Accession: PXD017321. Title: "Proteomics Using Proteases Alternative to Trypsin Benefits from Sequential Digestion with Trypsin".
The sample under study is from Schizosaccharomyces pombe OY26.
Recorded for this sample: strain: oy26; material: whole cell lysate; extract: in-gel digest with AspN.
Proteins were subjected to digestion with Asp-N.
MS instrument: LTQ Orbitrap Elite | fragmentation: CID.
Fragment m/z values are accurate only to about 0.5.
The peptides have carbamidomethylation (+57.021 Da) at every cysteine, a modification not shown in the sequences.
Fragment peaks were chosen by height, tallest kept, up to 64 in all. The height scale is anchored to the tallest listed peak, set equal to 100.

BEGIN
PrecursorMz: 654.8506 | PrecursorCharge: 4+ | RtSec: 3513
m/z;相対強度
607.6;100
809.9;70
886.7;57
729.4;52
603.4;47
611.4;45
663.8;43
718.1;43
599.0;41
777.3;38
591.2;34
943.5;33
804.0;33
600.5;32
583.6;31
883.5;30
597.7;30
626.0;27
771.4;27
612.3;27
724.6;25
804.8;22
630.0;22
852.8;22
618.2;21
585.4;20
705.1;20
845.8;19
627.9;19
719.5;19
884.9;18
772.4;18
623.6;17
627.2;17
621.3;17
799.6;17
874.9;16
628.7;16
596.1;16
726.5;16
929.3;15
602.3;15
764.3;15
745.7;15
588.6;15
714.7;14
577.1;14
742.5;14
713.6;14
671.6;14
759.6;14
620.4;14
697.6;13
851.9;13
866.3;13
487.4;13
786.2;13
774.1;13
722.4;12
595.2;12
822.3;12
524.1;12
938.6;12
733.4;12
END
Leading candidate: MRPIILQGHERPLTQIKYNHDG
P(correct): 0.99
Molecular formula: C115H186N36O32S | Monoisotopic mass: 2615.3755 Da | Bonds covered: 7 of 21 | From protein: Eukaryotic translation initiation factor 3 subunit I (sum1, P79083) | Position in protein: 1-22 | Species: Schizosaccharomyces pombe | Order not fixed by the main ion series: M1-I5, Q7-H9, E10-T14, K17-H20, D21-G22
Ion assignments: 733.4 y6; 786.2 y13(2+); 611.4 b5; 724.6 b6 +L; 524.1 b9(2+) +QGH; 822.3 b14(2+); 591.2 b15(3+) +Q; 809.9 b20(3+)